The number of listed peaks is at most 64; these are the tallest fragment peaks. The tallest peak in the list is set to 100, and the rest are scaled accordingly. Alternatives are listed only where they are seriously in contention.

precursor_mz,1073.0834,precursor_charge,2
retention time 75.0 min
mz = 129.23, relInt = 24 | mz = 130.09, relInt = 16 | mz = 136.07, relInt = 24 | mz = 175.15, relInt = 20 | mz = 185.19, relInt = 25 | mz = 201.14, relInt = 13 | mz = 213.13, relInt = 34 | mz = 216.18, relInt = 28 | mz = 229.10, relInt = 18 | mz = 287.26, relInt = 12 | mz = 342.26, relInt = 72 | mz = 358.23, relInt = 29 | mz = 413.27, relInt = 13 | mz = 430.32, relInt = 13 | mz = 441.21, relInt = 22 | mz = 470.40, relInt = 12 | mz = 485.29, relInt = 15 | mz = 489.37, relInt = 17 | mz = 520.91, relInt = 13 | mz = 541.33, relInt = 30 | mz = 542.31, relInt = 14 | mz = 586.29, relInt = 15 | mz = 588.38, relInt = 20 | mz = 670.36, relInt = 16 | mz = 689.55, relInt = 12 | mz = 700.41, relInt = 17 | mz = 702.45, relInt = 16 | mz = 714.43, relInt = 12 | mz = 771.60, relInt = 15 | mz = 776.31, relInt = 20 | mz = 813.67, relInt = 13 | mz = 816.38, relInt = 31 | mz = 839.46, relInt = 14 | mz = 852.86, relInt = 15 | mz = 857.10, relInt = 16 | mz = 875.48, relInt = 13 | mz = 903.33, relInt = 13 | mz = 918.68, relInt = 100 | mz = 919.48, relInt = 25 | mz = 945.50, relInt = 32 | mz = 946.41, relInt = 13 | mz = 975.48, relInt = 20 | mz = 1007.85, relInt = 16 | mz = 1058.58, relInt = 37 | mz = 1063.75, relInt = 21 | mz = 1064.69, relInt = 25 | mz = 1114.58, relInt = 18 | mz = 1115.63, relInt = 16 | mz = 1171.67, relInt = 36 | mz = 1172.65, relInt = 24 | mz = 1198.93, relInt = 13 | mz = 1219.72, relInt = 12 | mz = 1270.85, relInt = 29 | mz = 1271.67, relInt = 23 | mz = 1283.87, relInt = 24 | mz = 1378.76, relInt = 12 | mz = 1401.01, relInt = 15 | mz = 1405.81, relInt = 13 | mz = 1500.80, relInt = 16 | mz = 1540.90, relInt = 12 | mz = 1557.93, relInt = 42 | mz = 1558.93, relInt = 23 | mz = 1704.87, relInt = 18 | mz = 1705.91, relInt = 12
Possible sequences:
  IVEVFGTEVLLENGDINRK [confident, 99%]
Mods: none; Monoisotopic mass: 2144.1477 Da; Mass error: +2.1 ppm; Share of listed intensity explained: 45%; Bond coverage: 11 of 18; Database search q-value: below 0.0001; Observed mass: 2144.152 Da
Labelled peaks: 342.26 b3+; 1557.93 y14+; 1058.58 y9+; 1171.67 y10+; 213.13 b2+; 945.50 y8+; 816.38 y7+; 1270.85 y11+; 185.19 a2+; 1172.65 y10+ iso1; 129.23 y1-H2O+; 1271.67 y11+ iso1; 1558.93 y14+ iso1; 441.21 b4+; 588.38 b5+; 1704.87 y15+; 700.41 y12++; 1500.80 y13+ or b14+; 702.45 y6+; 586.29 y10++; 946.41 y8+ iso1; 413.27 a4+; 875.48 b8+; 1540.90 y14-NH3+; 1705.91 y15+ iso1

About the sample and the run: Source species: Homo sapiens. Proteolysis: trypsin. Fragmentation by HCD; spectra measured on Orbitrap Fusion. Fragment tolerance: 0.5 m/z.